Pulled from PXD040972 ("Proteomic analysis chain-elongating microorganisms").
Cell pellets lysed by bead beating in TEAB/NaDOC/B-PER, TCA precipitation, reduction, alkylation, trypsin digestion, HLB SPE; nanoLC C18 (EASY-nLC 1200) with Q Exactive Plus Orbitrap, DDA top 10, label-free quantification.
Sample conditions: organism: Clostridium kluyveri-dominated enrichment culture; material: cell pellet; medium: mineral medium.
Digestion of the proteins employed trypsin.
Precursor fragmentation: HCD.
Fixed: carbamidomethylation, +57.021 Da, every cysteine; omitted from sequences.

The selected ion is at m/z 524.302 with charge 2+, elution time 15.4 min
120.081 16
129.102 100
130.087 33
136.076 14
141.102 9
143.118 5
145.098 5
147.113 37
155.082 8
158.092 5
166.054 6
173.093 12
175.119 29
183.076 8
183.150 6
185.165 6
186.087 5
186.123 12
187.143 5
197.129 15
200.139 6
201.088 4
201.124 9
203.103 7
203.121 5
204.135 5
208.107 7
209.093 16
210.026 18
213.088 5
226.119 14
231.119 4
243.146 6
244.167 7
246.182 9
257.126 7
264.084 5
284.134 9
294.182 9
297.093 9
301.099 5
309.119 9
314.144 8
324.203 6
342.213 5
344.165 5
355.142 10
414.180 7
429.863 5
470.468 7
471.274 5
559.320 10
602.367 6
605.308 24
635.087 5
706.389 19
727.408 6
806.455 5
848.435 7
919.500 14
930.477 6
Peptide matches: {"KNVFGQQVK": "near certain"}
PTMs: none; Molecular formula: C47H78N14O13; Share of listed intensity explained: 42%; Neutral mass: 1046.589 Da
Ions assigned: 120.081: immonium F, 129.102: y1-H2O, 130.087: y1-NH3, 147.113: y1, 226.119: b2-NH3, 243.146: b2, 246.182: y2, 314.144: int GQQ, 324.203: b3-H2O, 342.213: b3, 471.274: b4-H2O, 559.320: y5, 706.389: y6, 919.500: y8